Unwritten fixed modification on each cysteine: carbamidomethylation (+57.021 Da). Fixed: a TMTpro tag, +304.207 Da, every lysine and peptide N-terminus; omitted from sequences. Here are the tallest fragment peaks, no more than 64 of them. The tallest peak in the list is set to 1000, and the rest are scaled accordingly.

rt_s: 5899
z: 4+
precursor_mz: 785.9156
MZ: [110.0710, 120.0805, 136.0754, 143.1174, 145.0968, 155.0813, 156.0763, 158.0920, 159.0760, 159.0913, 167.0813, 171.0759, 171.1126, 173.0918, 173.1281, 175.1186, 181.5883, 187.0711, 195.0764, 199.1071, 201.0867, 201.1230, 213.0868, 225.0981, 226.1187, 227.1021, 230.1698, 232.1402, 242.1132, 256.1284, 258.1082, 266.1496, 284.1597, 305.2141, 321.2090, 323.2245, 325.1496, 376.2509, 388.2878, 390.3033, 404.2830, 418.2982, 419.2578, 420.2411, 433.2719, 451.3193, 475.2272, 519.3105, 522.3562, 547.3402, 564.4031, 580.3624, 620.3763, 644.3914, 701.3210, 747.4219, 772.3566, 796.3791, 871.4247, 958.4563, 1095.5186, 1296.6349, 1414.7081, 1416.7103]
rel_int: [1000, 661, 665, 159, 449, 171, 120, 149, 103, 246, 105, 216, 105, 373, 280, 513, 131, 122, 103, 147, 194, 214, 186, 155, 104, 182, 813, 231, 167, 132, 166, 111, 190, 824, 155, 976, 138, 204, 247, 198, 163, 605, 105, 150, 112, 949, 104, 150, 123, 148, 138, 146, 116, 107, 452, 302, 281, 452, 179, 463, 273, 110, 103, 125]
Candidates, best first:
1. TATSLAEGLSLVVSPDSIHSVAPENEGR [0.90]
PTMs: only the fixed ones; Chemical formula: C128[13C]7H223N35[15N]2O48; Intensity explained: 29%; Bond coverage: 8 of 27; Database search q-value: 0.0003; Source protein: Transmembrane protein 43 (Tmem43, Q9DBS1)
Fragment assignments: 110.0710 [immonium H] | 158.0920 [y(1)-NH3+] | 175.1186 [y(1)+] | 232.1402 [y(2)+] | 258.1082 [internal AEG] | 266.1496 [internal VSP-H2O] | 284.1597 [internal VSP] | 305.2141 [whole tag] | 475.2272 [y(4)+] | 701.3210 [y(6)+] | 772.3566 [y(7)+] | 871.4247 [y(8)+] | 958.4563 [y(9)+] | 1095.5186 [y(10)+]

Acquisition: The sample was taken from Mus musculus. Experimental condition: material: chondrocytes; extract: total protein (unenriched); fraction: 06. Digestion of the proteins employed trypsin. Data were collected on Orbitrap Fusion Lumos.